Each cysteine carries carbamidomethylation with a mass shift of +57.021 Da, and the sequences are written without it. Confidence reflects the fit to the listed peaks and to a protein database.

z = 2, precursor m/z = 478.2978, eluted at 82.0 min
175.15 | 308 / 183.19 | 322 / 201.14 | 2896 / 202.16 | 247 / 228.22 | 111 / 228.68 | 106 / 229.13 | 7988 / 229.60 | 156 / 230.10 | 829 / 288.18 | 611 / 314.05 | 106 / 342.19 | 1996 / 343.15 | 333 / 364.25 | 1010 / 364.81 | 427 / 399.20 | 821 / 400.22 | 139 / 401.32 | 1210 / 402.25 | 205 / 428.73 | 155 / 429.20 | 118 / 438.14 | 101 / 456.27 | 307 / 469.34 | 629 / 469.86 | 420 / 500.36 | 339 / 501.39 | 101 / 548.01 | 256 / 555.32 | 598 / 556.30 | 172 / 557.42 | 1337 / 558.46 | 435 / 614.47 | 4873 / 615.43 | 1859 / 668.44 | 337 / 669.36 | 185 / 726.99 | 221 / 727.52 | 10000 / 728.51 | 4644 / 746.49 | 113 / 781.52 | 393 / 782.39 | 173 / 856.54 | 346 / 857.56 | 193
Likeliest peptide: VEIGGVLLR - confident
Precursor mass error: -5.4 ppm
Explained intensity: 92%
Bond coverage: 8 of 8
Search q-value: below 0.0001
Species: Prymnesium parvum
Marked peaks:
175.15 | 308 "y1" / 183.19 | 322 "unknown" / 201.14 | 2896 "a2" / 202.16 | 247 "unknown" / 228.22 | 111 "unknown" / 228.68 | 106 "unknown" / 229.13 | 7988 "b2" / 229.60 | 156 "unknown" / 230.10 | 829 "unknown" / 288.18 | 611 "y2" / 314.05 | 106 "unknown" / 342.19 | 1996 "b3" / 343.15 | 333 "unknown" / 364.25 | 1010 "y7^2" / 364.81 | 427 "unknown" / 399.20 | 821 "b4" / 400.22 | 139 "b4 13C" / 401.32 | 1210 "y3" / 402.25 | 205 "y3 13C" / 428.73 | 155 "unknown" / 429.20 | 118 "unknown" / 438.14 | 101 "unknown" / 456.27 | 307 "b5" / 469.34 | 629 "prec-18^2" / 469.86 | 420 "unknown" / 500.36 | 339 "y4" / 501.39 | 101 "y4 13C" / 548.01 | 256 "unknown" / 555.32 | 598 "b6" / 556.30 | 172 "b6 13C" / 557.42 | 1337 "y5" / 558.46 | 435 "y5 13C" / 614.47 | 4873 "y6" / 615.43 | 1859 "y6 13C" / 668.44 | 337 "b7" / 669.36 | 185 "b7 13C" / 726.99 | 221 "unknown" / 727.52 | 10000 "y7" / 728.51 | 4644 "y7 13C" / 746.49 | 113 "unknown" / 781.52 | 393 "b8" / 782.39 | 173 "b8 13C" / 856.54 | 346 "y8" / 857.56 | 193 "y8 13C"

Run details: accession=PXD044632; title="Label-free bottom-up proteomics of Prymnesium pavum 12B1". In terms of species, the sample is from Prymnesium parvum. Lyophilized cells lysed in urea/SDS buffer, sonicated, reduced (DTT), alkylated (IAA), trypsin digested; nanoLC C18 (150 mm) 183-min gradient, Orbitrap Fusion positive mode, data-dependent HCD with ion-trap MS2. Sample details: strain: 12B1; material: lyophilized cell pellet; extract: tryptic peptides (urea/SDS lysate). Digested with trypsin. Mass spectrometer Orbitrap Fusion, fragmentation CID. Fragments were measured at unit resolution, so match them within 0.5 m/z.